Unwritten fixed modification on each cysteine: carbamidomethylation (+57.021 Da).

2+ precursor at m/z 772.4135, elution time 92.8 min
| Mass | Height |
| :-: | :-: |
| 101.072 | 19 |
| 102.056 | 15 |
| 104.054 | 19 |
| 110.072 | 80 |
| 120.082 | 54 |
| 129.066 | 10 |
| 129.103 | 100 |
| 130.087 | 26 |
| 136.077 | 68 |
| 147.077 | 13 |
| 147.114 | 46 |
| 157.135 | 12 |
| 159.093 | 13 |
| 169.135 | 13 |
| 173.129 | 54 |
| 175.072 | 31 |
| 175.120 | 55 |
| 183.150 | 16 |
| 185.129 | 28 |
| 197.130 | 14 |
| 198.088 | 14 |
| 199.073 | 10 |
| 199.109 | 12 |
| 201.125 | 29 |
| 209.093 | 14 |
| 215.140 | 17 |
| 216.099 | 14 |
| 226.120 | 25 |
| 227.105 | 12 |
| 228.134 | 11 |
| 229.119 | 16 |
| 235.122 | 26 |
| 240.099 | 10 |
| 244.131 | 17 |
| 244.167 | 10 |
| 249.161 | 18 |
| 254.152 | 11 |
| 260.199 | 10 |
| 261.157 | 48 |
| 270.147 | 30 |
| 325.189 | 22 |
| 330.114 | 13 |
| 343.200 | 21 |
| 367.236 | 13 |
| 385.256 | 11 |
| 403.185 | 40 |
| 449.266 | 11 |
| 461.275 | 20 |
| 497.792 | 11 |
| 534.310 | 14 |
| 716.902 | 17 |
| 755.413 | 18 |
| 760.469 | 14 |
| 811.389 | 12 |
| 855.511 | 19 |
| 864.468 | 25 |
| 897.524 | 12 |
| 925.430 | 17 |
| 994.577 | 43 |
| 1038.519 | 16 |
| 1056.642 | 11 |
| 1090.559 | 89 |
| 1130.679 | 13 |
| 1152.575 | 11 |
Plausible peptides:
* SSLDFPHSLVSINK (99%)
PTMs: none
Chemical formula: C69H110N18O22
Share of listed intensity explained: 40%
Bond coverage: 8 of 13
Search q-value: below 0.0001
From protein: ER membrane protein complex subunit 1 (CAALFM_C501410CA, A0A1D8PN56)
Protein's organism: Candida albicans
Precursor neutral mass: 1542.812 Da
Annotation:
- 110.072: imm. H
- 120.082: imm. F
- 129.103: y1-H2O
- 130.087: y1-NH3
- 147.077: a2
- 147.114: y1
- 175.072: b2
- 244.131: y2-NH3
- 261.157: y2
- 270.147: b3-H2O
- 403.185: b4
- 449.266: y8++
- 461.275: y4
- 497.792: y9++
- 534.310: int. PHSLV
- 760.469: y7
- 897.524: y8
- 994.577: y9
- 1152.575: b11-H2O

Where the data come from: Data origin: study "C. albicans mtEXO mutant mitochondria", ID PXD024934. The sample under study is from Candida albicans. Sample conditions: material: isolated mitochondria; extract: FASP trypsin digest. The proteins underwent trypsin digestion. Acquisition: HCD on LTQ Orbitrap Elite.